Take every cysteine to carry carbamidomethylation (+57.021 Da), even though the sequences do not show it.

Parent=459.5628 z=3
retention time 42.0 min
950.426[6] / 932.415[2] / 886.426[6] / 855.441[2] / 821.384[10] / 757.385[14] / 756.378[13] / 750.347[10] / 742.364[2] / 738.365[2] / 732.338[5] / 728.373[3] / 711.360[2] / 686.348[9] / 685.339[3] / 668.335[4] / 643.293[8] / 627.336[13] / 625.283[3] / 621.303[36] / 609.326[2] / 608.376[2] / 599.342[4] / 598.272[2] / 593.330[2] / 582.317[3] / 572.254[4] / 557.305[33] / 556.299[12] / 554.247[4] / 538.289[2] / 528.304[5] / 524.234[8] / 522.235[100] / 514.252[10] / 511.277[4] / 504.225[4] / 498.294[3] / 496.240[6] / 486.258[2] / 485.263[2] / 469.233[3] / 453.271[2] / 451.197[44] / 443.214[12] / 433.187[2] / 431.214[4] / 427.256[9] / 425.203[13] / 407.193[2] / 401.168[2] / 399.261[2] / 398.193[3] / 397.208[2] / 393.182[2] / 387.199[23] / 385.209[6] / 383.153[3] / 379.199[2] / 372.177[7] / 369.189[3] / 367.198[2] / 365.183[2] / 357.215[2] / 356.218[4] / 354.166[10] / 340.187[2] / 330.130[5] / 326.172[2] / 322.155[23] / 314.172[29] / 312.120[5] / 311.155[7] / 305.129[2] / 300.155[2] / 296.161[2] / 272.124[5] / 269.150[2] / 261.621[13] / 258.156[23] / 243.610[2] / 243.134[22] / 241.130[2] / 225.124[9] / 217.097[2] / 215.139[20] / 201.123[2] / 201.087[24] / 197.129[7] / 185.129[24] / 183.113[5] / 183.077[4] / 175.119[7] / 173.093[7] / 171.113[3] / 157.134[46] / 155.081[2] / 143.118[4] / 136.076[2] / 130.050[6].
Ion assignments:
175.119: y1+
322.155: y2+
451.197: y3+
522.235: y4+
261.621: y4++
621.303: y5+
311.155: y5++
750.347: y6+
821.384: y7+
950.426: y8+
398.193: y10+++
185.129: b2+
314.172: b3+
427.256: b4+
556.299: b5+
627.336: b6+
756.378: b7+
855.441: b8+
258.156: y2-CH4SO+
305.129: y2-NH3+
387.199: y3-CH4SO+
433.187: y3-H2O+
217.097: y3-H2O++
504.225: y4-H2O+
557.305: y5-CH4SO+
686.348: y6-CH4SO+
732.338: y6-H2O+
757.385: y7-CH4SO+
886.426: y8-CH4SO+
932.415: y8-H2O+
296.161: b3-H2O+
538.289: b5-H2O+
609.326: b6-H2O+
738.365: b7-H2O+
157.134: a2+
399.261: a4+
528.304: a5+
599.342: a6+
143.118: int VA-CO
171.113: int VA
173.093: int EA-CO
183.077: int EA-H2O
201.087: int EA
215.139: int LE-CO
225.124: int LE-H2O
243.134: int LE
300.155: int AEV
312.120: int EAE-H2O
330.130: int EAE
354.166: int ELE-H2O
356.218: int LEL
372.177: int ELE
443.214: int ELEA
485.263: int LELE
Proposed sequence: ALELEAEVAEM(+15.99)R 0.99
Elemental formula: C57H97N15O22S
Monoisotopic mass: 1375.6653 Da
Error: +0.9 ppm
Backbone bonds with an ion: 10 of 11
Organism: Homo sapiens
Observed mass: 1375.667 Da
Residues whose order the peaks leave open: A1-L2

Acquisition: Source organism: Homo sapiens. Enzyme: trypsin. Fragmentation by HCD.